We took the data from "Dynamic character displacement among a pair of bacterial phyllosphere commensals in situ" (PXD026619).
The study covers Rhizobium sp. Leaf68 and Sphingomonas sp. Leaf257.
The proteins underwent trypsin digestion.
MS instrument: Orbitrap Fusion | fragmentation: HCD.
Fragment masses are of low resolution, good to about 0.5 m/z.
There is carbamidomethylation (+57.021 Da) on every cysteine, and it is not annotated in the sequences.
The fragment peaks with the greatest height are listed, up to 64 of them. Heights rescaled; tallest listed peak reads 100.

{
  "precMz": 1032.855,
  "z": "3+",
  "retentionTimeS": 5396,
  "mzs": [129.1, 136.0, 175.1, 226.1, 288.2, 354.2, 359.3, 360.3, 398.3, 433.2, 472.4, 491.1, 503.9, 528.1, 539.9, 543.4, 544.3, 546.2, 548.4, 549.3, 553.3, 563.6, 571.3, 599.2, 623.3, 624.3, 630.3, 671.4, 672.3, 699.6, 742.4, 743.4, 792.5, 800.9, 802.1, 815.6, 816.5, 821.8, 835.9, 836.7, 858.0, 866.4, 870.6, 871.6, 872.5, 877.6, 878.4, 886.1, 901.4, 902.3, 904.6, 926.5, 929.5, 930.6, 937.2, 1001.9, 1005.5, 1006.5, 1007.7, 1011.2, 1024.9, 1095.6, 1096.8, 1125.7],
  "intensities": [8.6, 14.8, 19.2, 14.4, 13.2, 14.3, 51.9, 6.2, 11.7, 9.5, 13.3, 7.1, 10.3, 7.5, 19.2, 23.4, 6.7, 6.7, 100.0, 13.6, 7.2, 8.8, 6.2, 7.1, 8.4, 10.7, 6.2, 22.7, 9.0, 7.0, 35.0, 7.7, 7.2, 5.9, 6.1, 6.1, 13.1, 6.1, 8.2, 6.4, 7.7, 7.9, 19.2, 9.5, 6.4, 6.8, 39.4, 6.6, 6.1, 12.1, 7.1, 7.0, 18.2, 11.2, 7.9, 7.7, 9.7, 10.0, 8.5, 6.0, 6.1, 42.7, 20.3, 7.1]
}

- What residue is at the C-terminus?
  Arginine, written R.

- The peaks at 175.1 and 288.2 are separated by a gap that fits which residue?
  Here the gap is 113.1, a match for leucine or isoleucine (L/I) with its residue mass of 113.1.

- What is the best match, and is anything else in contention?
  - IADCLSRLPVLSDDDMAEPQQAQAIAIR: 99%

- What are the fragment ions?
  175.1 y1
288.2 y2
359.3 y3
472.4 y4
543.4 y5
671.4 y6
742.4 y7
870.6 y8
1095.6 y10
548.4 y10^2
816.5 b7
929.5 b8
1125.7 b10
563.6 b10^2
835.9 b15^2
901.4 b16^2
937.2 b17^2
360.3 y3 M+1
544.3 y5 M+1
672.3 y6 M+1
743.4 y7 M+1
871.6 y8 M+1
930.6 b8 M+1
1096.8 y10 M+1

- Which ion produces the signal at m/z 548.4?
  Identity of m/z 548.4: y10^2 - the last 10 residues (PQQAQAIAIR), charge 2+.

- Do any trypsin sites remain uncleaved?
  Yes, 1: after R7.